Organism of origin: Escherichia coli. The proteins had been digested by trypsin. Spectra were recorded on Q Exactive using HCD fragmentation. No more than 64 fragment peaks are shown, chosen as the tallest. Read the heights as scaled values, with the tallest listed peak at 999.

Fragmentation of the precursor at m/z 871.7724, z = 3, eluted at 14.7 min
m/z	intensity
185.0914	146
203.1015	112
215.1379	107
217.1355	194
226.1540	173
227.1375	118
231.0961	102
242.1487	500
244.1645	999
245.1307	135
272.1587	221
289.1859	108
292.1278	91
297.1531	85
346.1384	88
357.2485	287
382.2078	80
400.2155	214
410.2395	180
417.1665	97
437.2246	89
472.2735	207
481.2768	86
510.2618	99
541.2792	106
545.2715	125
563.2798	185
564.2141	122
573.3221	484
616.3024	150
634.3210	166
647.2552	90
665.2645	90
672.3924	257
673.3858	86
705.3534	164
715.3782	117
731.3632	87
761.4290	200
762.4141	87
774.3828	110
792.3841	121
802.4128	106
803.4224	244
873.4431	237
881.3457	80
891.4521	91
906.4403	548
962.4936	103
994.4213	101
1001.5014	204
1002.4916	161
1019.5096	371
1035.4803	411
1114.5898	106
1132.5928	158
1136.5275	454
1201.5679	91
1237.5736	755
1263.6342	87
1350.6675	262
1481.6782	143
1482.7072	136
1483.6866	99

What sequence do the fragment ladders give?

Precursor at m/z 871.7724 and 3+, hence neutral mass 2612.295 Da.

y-ion series, C-terminus onward, starting at 19.018 (water plus a proton):
y2 244.1645: +225.1467 = a gap that could be K + P
y3 357.2485: +113.0840 = L/I
y4 472.2735: +115.0250 = D
y5 573.3221: +101.0486 = T
y6 672.3924: +99.0703 = V
y7 803.4224: +131.0300 = M
y8 906.4403: +103.0179 = C
y9 1035.4803: +129.0400 = E
y10 1136.5275: +101.0472 = T
y11 1237.5736: +101.0461 = T
y12 1350.6675: +113.0939 = L/I
Subtracting the last y ion from MH+: 1262.64 = a stretch of undetermined residues

Here is the b series, read from the N-terminus and starting from a proton (1.007):
b 272.1587: +271.1514 = a stretch of undetermined residues
b 400.2155: +128.0568 = Q
b 563.2798: +163.0643 = Y
b 634.3210: +71.0412 = A
b 705.3534: +71.0324 = A
b 792.3841: +87.0307 = S
b 891.4521: +99.0680 = V
b 962.4936: +71.0415 = A
b 1019.5096: +57.0160 = G
b 1132.5928: +113.0832 = L/I
b 1263.6342: +131.0414 = M

Result: <gap 271.1514>QYAASVAGLMLTTECMVTDL<gap 225.1467>, incomplete where a mass is shown. L stands for leucine or isoleucine, which have the same mass.

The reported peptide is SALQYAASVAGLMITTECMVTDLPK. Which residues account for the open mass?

271.1514: SAL, 271.153 by calculation
225.1467: PK, 225.148 by calculation
The whole peptide comes to 2612.290 Da, against 2612.295 measured.

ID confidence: 0.99
Peak identities: internal TT-18 185.0914; internal TT 203.1015; internal IT 215.1379; internal LM-28 217.1355; y2-18 226.1540; y2-17 227.1375; internal TE 231.0961; internal LQ 242.1487; y2 244.1645; internal LM 245.1307; b3 272.1587; internal QY 292.1278; y3 357.2485; b4-18 382.2078; b4 400.2155; y4 472.2735; b5-18 545.2715; b5 563.2798; y5 573.3221; b6-18 616.3024; b6 634.3210; y6 672.3924; b7 705.3534; b8-18 774.3828; b8 792.3841; y7 803.4224; b9-18 873.4431; b9 891.4521; y8 906.4403; b10 962.4936; b11-18 1001.5014; b11-17 1002.4916; b11 1019.5096; y9 1035.4803; b12-18 1114.5898; b12 1132.5928; y10 1136.5275; y11 1237.5736; b13 1263.6342; y12 1350.6675